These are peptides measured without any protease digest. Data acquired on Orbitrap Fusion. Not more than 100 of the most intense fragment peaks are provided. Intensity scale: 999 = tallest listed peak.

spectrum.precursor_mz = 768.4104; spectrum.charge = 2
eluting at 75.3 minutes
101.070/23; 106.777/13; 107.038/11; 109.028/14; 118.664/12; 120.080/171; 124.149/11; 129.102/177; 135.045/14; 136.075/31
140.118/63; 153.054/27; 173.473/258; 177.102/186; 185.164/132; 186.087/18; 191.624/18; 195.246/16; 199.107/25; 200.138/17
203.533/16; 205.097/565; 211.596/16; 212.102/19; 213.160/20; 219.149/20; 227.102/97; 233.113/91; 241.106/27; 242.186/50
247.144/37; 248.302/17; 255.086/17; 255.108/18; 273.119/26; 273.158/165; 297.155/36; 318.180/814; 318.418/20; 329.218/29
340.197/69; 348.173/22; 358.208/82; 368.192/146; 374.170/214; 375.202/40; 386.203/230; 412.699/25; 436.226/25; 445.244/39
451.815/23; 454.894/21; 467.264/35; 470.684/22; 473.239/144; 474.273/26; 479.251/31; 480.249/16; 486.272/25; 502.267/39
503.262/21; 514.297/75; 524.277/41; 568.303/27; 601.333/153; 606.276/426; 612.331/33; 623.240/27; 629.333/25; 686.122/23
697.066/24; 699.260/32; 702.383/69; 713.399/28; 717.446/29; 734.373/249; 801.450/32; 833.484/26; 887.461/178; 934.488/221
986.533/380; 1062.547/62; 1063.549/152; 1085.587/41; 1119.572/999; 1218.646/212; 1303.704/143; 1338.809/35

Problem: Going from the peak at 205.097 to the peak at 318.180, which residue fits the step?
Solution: The two peaks differ by 113.083; this matches leucine or isoleucine (L/I), residue mass 113.084.

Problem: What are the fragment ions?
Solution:
m/z 233.113: y(2) +VD
m/z 606.276: y(5) +PEF
m/z 734.373: y(6) +K
m/z 934.488: y(8) +SL
m/z 503.262: y(9)^2 +A
m/z 1062.547: y(10) +G
m/z 1119.572: y(11) +G
m/z 1218.646: y(12) +V
m/z 205.097: b(2) +GF
m/z 318.180: b(3) +L
m/z 474.273: b(5) +VG
m/z 514.297: b(11)^2
m/z 1303.704: b(13) +EF
m/z 177.102: a(2)
m/z 185.164: int(LV-CO)
m/z 186.087: int(GGA)
m/z 199.107: int(PE-CO)
m/z 213.160: int(LV)
m/z 219.149: int(FV-CO)
m/z 227.102: int(PE)
m/z 242.186: int(LK)
m/z 247.144: int(FV)
m/z 273.119: int(GGAS)
m/z 329.218: int(SLK)
m/z 374.170: int(PEF)
m/z 473.239: int(PEFV)
m/z 502.267: int(KPEF)
m/z 120.080: imm(F)

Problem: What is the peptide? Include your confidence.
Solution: GFLVGGASLKPEFVD
How sure: 99%
Other possibilities: n/a

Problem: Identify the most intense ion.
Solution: The ion at m/z 1119.572 is y(11), corresponding to the last 11 residues (GGASLKPEFVD), charge 1+.

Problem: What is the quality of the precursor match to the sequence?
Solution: The theoretical value, m/z 768.4088, yields a relative error of +2.0 ppm.

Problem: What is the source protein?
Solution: Triosephosphate isomerase (TPI1, P60174), residues 229 to 243.

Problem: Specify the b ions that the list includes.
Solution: b2, b3, b5, b11 and b13.